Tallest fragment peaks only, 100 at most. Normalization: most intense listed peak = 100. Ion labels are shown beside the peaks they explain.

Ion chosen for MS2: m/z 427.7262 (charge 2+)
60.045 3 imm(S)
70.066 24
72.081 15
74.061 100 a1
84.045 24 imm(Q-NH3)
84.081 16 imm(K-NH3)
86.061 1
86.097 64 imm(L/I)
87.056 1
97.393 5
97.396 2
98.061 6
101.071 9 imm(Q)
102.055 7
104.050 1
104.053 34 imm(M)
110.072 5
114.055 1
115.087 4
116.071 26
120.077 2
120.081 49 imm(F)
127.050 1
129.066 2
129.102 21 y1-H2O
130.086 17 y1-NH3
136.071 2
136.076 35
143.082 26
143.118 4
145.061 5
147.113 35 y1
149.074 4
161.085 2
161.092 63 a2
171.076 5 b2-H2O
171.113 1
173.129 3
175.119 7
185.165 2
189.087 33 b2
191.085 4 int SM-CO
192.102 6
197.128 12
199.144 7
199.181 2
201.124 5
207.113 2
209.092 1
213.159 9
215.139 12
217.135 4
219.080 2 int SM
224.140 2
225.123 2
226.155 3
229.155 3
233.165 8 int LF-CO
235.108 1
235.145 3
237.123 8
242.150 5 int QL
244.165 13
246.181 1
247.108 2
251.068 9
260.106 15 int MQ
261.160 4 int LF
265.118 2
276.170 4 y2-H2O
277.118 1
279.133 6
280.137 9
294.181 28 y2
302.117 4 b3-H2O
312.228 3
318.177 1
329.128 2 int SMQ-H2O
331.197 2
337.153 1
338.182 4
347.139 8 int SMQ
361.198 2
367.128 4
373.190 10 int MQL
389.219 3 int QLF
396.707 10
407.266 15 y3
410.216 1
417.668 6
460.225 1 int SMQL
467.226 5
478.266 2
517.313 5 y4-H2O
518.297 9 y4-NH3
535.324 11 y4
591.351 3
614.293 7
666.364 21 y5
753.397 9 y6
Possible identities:
#1 TSMQLFK (99%)
PTMs: none; Chemical formula: C38H63N9O11S; Calculated monoisotopic mass: 853.4368 Da; Mass error: +1.3 ppm; Explained intensity: 63%; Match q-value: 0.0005; Protein: Enoyl reductase (ER) domain-containing protein (PLOB_00011468, A0ABN8QZ56); Residues: 300-306; Taxon: Porites lobata; Residues the ladder does not order: none

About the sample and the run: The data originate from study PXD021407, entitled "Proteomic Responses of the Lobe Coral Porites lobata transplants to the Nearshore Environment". Material from Porites lobata was analysed. The sample: material: coral fragment; extract: host S9 post-mitochondrial protein fraction, tryptic digest. The protease here was trypsin. These are HCD spectra acquired on Q Exactive.